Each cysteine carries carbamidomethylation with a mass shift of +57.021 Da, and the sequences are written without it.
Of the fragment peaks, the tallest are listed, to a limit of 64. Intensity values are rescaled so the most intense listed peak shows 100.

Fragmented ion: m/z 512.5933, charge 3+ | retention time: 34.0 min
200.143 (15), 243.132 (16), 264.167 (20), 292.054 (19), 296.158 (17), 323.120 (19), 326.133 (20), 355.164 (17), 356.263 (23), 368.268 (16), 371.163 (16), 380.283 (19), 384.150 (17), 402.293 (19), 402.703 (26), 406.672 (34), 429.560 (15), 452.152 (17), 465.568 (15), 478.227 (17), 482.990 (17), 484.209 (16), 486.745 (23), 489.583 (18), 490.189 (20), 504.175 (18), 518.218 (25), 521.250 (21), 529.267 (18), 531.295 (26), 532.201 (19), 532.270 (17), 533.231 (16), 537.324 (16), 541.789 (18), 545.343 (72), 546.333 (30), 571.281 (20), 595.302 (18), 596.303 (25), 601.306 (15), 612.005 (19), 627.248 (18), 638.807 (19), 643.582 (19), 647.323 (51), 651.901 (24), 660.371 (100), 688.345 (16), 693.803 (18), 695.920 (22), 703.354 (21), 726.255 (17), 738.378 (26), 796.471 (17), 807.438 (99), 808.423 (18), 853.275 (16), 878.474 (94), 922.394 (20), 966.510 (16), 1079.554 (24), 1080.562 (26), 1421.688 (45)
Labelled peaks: 660.371 = y5+ | 807.438 = y6+ | 878.474 = y7+ | 545.343 = y4+ | 647.323 = y11++ | 1080.562 = y9+ isotope | 1079.554 = y9+ | 264.167 = y4-H2O++ | 571.281 = b5+ | 638.807 = y11-NH3++ | 243.132 = b2+ | 200.143 = y3-NH3++
Possible identities:
1. LEDVNSAFDELKR (0.99)
Modifications: none
Chemical formula: C66H106N18O24
Calculated monoisotopic mass: 1534.7627 Da
Explained intensity: 35%
Bonds covered: 7 of 12
Measured neutral mass: 1534.758 Da

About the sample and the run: The material is from Caulobacter vibrioides NA1000. The proteins were cleaved with trypsin. MS instrument: timsTOF Pro.